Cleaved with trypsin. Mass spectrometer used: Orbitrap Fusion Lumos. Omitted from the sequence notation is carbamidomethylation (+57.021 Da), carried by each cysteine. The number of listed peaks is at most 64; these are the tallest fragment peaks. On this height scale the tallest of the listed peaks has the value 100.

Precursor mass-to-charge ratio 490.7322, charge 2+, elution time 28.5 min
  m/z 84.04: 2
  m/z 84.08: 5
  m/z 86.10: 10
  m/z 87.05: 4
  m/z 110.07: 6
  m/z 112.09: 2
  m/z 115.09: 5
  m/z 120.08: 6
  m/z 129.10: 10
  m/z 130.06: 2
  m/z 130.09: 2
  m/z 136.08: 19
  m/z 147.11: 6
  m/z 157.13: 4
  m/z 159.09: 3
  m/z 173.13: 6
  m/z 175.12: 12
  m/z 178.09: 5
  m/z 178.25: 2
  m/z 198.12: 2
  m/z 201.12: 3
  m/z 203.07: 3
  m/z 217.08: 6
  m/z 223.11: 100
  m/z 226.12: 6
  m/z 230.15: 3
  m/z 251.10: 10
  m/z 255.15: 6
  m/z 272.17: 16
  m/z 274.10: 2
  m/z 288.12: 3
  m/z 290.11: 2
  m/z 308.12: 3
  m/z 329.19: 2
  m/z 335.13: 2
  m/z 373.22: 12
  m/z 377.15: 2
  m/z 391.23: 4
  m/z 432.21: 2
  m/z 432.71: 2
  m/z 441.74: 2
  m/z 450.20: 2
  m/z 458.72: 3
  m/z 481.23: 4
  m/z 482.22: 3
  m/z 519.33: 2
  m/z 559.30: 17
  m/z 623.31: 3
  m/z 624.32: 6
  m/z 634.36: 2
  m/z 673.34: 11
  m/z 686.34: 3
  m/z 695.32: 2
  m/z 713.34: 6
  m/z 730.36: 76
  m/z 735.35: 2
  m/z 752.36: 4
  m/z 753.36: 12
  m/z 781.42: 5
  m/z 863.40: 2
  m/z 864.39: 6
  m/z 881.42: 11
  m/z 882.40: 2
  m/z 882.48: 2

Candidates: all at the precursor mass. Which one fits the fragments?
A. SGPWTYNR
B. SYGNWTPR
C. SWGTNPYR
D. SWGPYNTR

B (SYGNWTPR). Ion matches (b and y): 1 for A, 8 for B, 1 for C and 1 for D.

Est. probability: 0.99
Annotation: 87.05 imm N, 112.09 imm R-NH3, 136.08 imm Y, 159.09 imm W, 175.12 y1, 223.11 a2, 251.10 b2, 255.15 y2-NH3, 272.17 y2, 290.11 b3-H2O, 308.12 b3, 335.13 internal YGN, 373.22 y3, 482.22 prec-NH3²⁺, 559.30 y4, 673.34 y5, 713.34 y6-NH3, 730.36 y6
Another precursor seems to contribute: VTFDKPFK/2 at m/z 491.27, with 147.11 y1, 201.12 b2, 391.23 y3, 519.33 y4, 634.36 y5, 781.42 y6